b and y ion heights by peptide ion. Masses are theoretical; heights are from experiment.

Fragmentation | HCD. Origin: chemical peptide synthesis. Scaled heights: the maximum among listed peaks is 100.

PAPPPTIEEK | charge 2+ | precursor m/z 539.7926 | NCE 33
910.488 ... 13 "y8"
813.435 ... 25 "y7"
716.383 ... 21 "y6"
619.330 ... 2 "y5"
561.303 ... 3 "b6"
518.282 ... 2 "y4"
460.255 ... 2 "b5"
455.748 ... 20 "y8²⁺"
407.221 ... 29 "y7²⁺"
405.198 ... 2 "y3"
363.203 ... 1 "b4"
358.695 ... 5 "y6²⁺"
276.155 ... 12 "y2"
266.150 ... 2 "b3"
169.097 ... 28 "b2"
147.113 ... 100 "y1"

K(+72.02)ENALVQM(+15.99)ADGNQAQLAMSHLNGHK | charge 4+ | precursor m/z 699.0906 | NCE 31
1434.727 ... 1 "y13"
1306.668 ... 4 "y12"
1245.578 ... 1 "b11"
1235.631 ... 4 "y11"
1107.573 ... 12 "y10"
1083.513 ... 3 "y20²⁺"
1033.978 ... 1 "y19²⁺"
1002.492 ... 10 "b8"
994.489 ... 28 "y9"
969.949 ... 14 "y18²⁺"
923.452 ... 24 "y8"
896.431 ... 38 "y17²⁺"
865.080 ... 4 "y24³⁺"
860.913 ... 20 "y16²⁺"
855.457 ... 16 "b7"
837.397 ... 3 "b23³⁺"
818.390 ... 2 "b22³⁺"
803.399 ... 29 "y15²⁺"
792.411 ... 29 "y7"
774.889 ... 9 "y14²⁺"
760.372 ... 1 "y21³⁺"
744.343 ... 3 "b13²⁺"
727.398 ... 30 "b6"
717.867 ... 4 "y13²⁺"
705.379 ... 11 "y6"
689.655 ... 1 "y19³⁺"
680.314 ... 3 "b12²⁺"
653.838 ... 22 "y12²⁺"
646.969 ... 1 "y18³⁺"
628.330 ... 100 "b5"
618.319 ... 3 "y11²⁺"
568.320 ... 11 "y5"
554.290 ... 3 "y10²⁺"
537.268 ... 5 "b9²⁺"
515.246 ... 54 "b4"
501.750 ... 15 "b8²⁺"
497.748 ... 3 "y9²⁺"
455.236 ... 12 "y4"
444.209 ... 12 "b3"
436.228 ... 3 "y12³⁺"
428.232 ... 28 "b7²⁺"
364.203 ... 27 "b6²⁺"
341.193 ... 17 "y3"
330.166 ... 33 "b2"
314.669 ... 9 "b5²⁺"
284.172 ... 9 "y2"
258.127 ... 5 "b4²⁺"
147.113 ... 23 "y1"

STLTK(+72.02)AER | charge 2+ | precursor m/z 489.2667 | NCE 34
890.494 ... 3 "y7"
789.446 ... 70 "y6"
676.362 ... 100 "y5"
575.315 ... 39 "y4"
395.227 ... 4 "y6²⁺"
375.199 ... 27 "y3"
338.685 ... 10 "y5²⁺"
304.162 ... 8 "y2"
302.171 ... 8 "b3"
288.161 ... 2 "y4²⁺"
189.087 ... 25 "b2"
175.119 ... 51 "y1"

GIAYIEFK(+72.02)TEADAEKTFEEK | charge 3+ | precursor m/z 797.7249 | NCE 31
1873.870 ... 2 "y15"
1597.759 ... 19 "y13"
1397.643 ... 17 "y12"
1296.595 ... 6 "y11"
1295.652 ... 3 "b11"
1167.553 ... 54 "y10"
1075.512 ... 9 "y17²⁺"
994.524 ... 24 "b8"
981.489 ... 5 "y8"
937.439 ... 27 "y15²⁺"
910.452 ... 7 "y7"
872.917 ... 36 "y14²⁺"
799.383 ... 70 "y13²⁺"
794.408 ... 11 "b7"
781.409 ... 47 "y6"
653.314 ... 30 "y5"
648.801 ... 11 "y11²⁺"
647.340 ... 21 "b6"
518.297 ... 5 "b5"
497.766 ... 11 "b8²⁺"
405.213 ... 18 "b4"
327.161 ... 8 "y5²⁺"
276.155 ... 28 "y2"
242.150 ... 100 "b3"
171.113 ... 92 "b2"
147.113 ... 69 "y1"

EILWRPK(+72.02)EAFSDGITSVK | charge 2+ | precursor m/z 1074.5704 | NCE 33
1902.960 ... 9 "b16"
1815.928 ... 8 "b15"
1714.880 ... 28 "b14"
1601.796 ... 77 "b13"
1544.774 ... 94 "b12"
1450.742 ... 24 "y13"
1429.747 ... 20 "b11"
1342.715 ... 47 "b10"
1195.647 ... 47 "b9"
1124.610 ... 42 "b8"
1024.531 ... 11 "y10"
995.567 ... 18 "b7"
953.507 ... 10 "y16²⁺"
953.494 ... 10 "y9"
908.467 ... 7 "b15²⁺"
806.425 ... 14 "y8"
801.402 ... 25 "b13²⁺"
772.891 ... 4 "b12²⁺"
725.875 ... 7 "y13²⁺"
719.393 ... 12 "y7"
715.377 ... 8 "b11²⁺"
698.398 ... 59 "b5"
671.861 ... 9 "b10²⁺"
604.366 ... 59 "y6"
598.327 ... 13 "b9²⁺"
542.297 ... 10 "b4"
434.261 ... 100 "y4"
356.218 ... 26 "b3"
333.213 ... 76 "y3"
246.181 ... 50 "y2"
243.134 ... 53 "b2"
147.113 ... 73 "y1"

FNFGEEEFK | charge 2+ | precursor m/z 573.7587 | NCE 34
999.442 ... 34 "y8"
885.399 ... 100 "y7"
738.330 ... 85 "y6"
681.309 ... 18 "y5"
552.266 ... 33 "y4"
443.203 ... 2 "y7²⁺"
423.224 ... 16 "y3"
409.187 ... 2 "b3"
294.181 ... 51 "y2"
262.119 ... 79 "b2"
147.113 ... 31 "y1"

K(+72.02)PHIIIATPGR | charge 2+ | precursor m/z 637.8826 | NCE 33
1074.642 ... 6 "y10"
977.589 ... 34 "y9"
946.572 ... 1 "b8"
845.524 ... 3 "b7"
840.530 ... 43 "y8"
774.487 ... 1 "b6"
727.446 ... 100 "y7"
661.403 ... 3 "b5"
614.362 ... 34 "y6"
548.319 ... 8 "b4"
537.825 ... 12 "y10²⁺"
501.278 ... 18 "y5"
489.298 ... 62 "y9²⁺"
435.235 ... 17 "b3"
430.241 ... 8 "y4"
329.193 ... 10 "y3"
298.176 ... 17 "b2"
175.119 ... 10 "y1"

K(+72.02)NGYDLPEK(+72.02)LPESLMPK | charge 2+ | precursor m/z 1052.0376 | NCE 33
1340.713 ... 100 "y11"
1189.573 ... 13 "b9"
978.985 ... 14 "b16²⁺"
914.502 ... 28 "y8"
801.417 ... 80 "y7"
375.206 ... 20 "y3"
372.188 ... 40 "b3"
315.166 ... 49 "b2"
244.166 ... 59 "y2"
147.113 ... 34 "y1"

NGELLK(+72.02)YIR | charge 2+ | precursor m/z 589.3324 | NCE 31
1063.615 ... 21 "y8"
1006.593 ... 21 "y7"
877.551 ... 58 "y6"
764.466 ... 58 "y5"
651.382 ... 76 "y4"
451.266 ... 44 "y3"
439.279 ... 1 "y6²⁺"
414.198 ... 25 "b4"
382.737 ... 21 "y5²⁺"
326.195 ... 1 "y4²⁺"
301.114 ... 60 "b3"
288.203 ... 54 "y2"
175.119 ... 100 "y1"
172.072 ... 58 "b2"

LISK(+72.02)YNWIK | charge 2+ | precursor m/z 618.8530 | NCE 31
1123.615 ... 3 "y8"
1010.531 ... 65 "y7"
923.499 ... 3 "y6"
723.382 ... 15 "y5"
562.311 ... 3 "y8²⁺"
560.319 ... 3 "y4"
505.769 ... 2 "y7²⁺"
489.258 ... 3 "b7²⁺"
462.253 ... 2 "y6²⁺"
446.276 ... 5 "y3"
339.197 ... 1 "b5²⁺"
314.207 ... 4 "b3"
260.197 ... 3 "y2"
227.175 ... 100 "b2"
147.113 ... 16 "y1"

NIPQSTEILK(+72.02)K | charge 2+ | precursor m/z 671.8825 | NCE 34
1115.631 ... 100 "y9"
1018.578 ... 29 "y8"
890.519 ... 79 "y7"
803.487 ... 14 "y6"
702.440 ... 10 "y5"
573.397 ... 22 "y4"
558.319 ... 52 "y9²⁺"
460.313 ... 28 "y3"
347.229 ... 32 "y2"
228.134 ... 31 "b2"
147.113 ... 97 "y1"

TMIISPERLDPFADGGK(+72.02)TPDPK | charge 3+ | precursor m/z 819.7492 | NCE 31
1400.724 ... 1 "b12"
1301.637 ... 8 "y12"
1253.656 ... 3 "b11"
1204.584 ... 3 "y11"
1156.603 ... 6 "b10"
1113.076 ... 24 "y20²⁺"
1057.516 ... 10 "y10"
1056.534 ... 17 "y19²⁺"
999.992 ... 36 "y18²⁺"
986.479 ... 14 "y9"
956.476 ... 12 "y17²⁺"
928.492 ... 1 "b8"
871.452 ... 14 "y8"
843.428 ... 1 "y15²⁺"
814.430 ... 5 "y7"
757.409 ... 1 "y6"
627.332 ... 4 "b11²⁺"
557.293 ... 13 "y5"
546.296 ... 15 "b5"
529.262 ... 5 "y10²⁺"
521.292 ... 1 "b9²⁺"
464.750 ... 3 "b8²⁺"
459.264 ... 11 "b4"
456.245 ... 20 "y4"
346.180 ... 29 "b3"
244.166 ... 100 "y2"
233.095 ... 71 "b2"
147.113 ... 40 "y1"